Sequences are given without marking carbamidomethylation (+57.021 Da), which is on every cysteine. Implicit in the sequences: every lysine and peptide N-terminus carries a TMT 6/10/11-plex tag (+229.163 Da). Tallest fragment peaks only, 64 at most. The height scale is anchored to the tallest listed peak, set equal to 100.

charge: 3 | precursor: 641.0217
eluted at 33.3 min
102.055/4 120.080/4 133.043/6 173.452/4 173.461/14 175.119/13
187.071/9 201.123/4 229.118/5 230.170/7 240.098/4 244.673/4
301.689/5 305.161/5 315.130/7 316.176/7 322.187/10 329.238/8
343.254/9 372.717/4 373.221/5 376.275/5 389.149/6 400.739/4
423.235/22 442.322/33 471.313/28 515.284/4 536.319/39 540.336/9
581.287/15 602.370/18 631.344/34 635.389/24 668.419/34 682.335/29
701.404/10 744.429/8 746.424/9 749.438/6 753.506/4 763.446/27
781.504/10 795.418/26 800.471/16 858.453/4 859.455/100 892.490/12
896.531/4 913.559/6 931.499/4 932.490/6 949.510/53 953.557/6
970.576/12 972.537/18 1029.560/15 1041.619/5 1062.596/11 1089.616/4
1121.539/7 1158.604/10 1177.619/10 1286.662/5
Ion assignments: [(102.055, "E immonium"), (120.080, "F immonium"), (133.043, "C(cam) immonium"), (175.119, "y1"), (187.071, "int GE"), (201.123, "int LD-28"), (229.118, "int LD"), (230.170, "whole tag"), (305.161, "y2-17"), (315.130, "int GEQ"), (322.187, "y2"), (343.254, "b1"), (373.221, "y6-18(2+)"), (389.149, "int CLD"), (423.235, "y3"), (471.313, "b2"), (536.319, "y4"), (631.344, "b3"), (635.389, "y5"), (744.429, "b4"), (746.424, "y6-17"), (763.446, "y6"), (859.455, "b5"), (892.490, "y7"), (931.499, "y8-18"), (932.490, "y8-17"), (949.510, "y8"), (972.537, "b6"), (1029.560, "b7"), (1062.596, "y9"), (1158.604, "b8"), (1177.619, "y10"), (1286.662, "b9")]
Suggested sequence: IQCLDLGEQVLTFR (99%)
Modified residues: only the fixed ones | Monoisotopic mass: 1920.0342 Da | Share of listed intensity explained: 62% | Backbone bonds with an ion: 13 of 13 | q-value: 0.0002 | Protein match: Nuclear pore membrane glycoprotein 210-like (NUP210L, Q5VU65) | Residues: 721-734 | Stretches of unproven order: none

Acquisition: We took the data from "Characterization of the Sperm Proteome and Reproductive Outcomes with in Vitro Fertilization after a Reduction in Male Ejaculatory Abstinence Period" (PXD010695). Sample source (organism): Homo sapiens. Sample conditions: material: sperm from semen; clinical group: normal. Proteins were cut into peptides with trypsin. Tandem mass spectra were obtained on Orbitrap Fusion by means of HCD fragmentation.